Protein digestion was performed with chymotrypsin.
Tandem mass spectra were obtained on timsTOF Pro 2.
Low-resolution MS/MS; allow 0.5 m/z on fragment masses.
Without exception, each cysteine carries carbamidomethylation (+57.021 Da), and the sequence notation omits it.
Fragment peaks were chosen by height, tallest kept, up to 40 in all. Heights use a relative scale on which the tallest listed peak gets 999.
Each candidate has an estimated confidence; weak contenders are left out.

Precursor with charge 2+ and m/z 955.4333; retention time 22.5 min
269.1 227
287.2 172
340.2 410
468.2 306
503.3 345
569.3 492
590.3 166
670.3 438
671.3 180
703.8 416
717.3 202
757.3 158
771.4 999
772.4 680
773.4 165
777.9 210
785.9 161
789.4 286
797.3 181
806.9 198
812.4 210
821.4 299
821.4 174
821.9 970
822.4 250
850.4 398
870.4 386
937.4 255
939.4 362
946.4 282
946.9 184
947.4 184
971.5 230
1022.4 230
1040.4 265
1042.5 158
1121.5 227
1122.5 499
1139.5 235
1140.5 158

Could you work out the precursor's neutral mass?
It comes to 1908.852 Da, via (m/z − 1.00728) × 2.

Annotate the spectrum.
y3 +ASY (340.2); y4 +Q (468.2); y5 +T (569.3); y6 +T (670.3); y7 +T (771.4); y8 +V (870.4); y9 +T (971.5); y10 +A (1042.5); b4 (287.2); b10 (939.4); b11 +T (1040.4); b12 +V (1139.5); b9-H2O (850.4); b11-H2O (1022.4); b12-H2O (1121.5); y2 or b4-H2O (269.1); parent-H2O^2 (946.4); y6+i (671.3); b12+i (1140.5)

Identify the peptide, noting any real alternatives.
1. GTGAYDTTTATVTTTQASY: 0.99

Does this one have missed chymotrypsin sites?
1 missed: after Y5.